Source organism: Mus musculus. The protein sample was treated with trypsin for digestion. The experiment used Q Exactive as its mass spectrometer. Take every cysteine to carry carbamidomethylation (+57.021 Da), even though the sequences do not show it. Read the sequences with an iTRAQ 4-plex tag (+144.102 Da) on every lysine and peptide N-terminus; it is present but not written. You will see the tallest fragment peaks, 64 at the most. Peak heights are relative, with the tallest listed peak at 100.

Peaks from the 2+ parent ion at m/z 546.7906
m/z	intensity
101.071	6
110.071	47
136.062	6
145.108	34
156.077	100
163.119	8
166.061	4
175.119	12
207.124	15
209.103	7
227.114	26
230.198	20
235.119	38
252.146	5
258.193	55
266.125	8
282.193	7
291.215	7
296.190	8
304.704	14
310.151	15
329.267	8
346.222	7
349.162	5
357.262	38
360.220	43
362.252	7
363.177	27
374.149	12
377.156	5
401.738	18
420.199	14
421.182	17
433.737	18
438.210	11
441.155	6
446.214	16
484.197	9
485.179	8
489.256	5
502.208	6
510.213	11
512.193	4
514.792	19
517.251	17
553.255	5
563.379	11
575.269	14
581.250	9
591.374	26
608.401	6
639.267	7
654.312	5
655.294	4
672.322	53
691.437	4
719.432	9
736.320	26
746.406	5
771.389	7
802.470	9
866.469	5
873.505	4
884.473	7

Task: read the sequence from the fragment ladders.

Precursor m/z = 546.7906, charge = 2+, neutral mass = 1091.567 Da.

y series, reading in from the C-terminus, initial value water plus a proton (19.018):
y1 156.077: +137.059 = H
y2 227.114: +71.037 = A
y3 374.149: +147.035 = M(+15.99)
y4 502.208: +128.059 = Q
y5 639.267: +137.059 = H
y6 736.320: +97.053 = P
Final y -> MH+: 356.25 = a gap, perhaps L/I + V, after taking off the terminal +144.10

b ions: N-terminus first, starting mass one proton (1.007):
b1 258.193: +257.186 = L/I with the terminal +144.10
b2 357.262: +99.069 = V
b4 591.374: +234.112 = a gap, perhaps A + Y, or F + S, or H + P
b5 719.432: +128.058 = Q
b6 866.469: +147.037 = M(+15.99)
From the end of the b ladder to the whole peptide (MH+, less water): 208.09 = a gap, perhaps A + H

Matched to LVPHQM[Oxidation]AH, 1091.567 Da calc. Note that the steps do not separate L from I.

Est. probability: 99%
Identified fragments: 101.071 = immonium Q; 110.071 = immonium H; 145.108 = intact tag; 156.077 = y1; 207.124 = int. PH-CO; 209.103 = y2-H2O; 227.114 = y2; 230.198 = a1; 235.119 = int. PH; 258.193 = b1; 266.125 = int. HQ; 296.190 = b4 2+; 310.151 = y3-CH4SO; 329.267 = a2; 357.262 = b2; 360.220 = b5 2+; 363.177 = int. PHQ; 374.149 = y3; 433.737 = b6 2+; 438.210 = y4-CH4SO; 484.197 = y4-H2O; 485.179 = y4-NH3; 502.208 = y4; 510.213 = int. PHQM[Oxidation]; 514.792 = precursor-CH4SO 2+; 563.379 = a4; 575.269 = y5-CH4SO; 581.250 = int. PHQM[Oxidation]A; 591.374 = b4; 639.267 = y5; 672.322 = y6-CH4SO; 691.437 = a5; 719.432 = b5; 736.320 = y6; 771.389 = y7-CH4SO; 802.470 = b6-CH4SO; 866.469 = b6; 873.505 = b7-CH4SO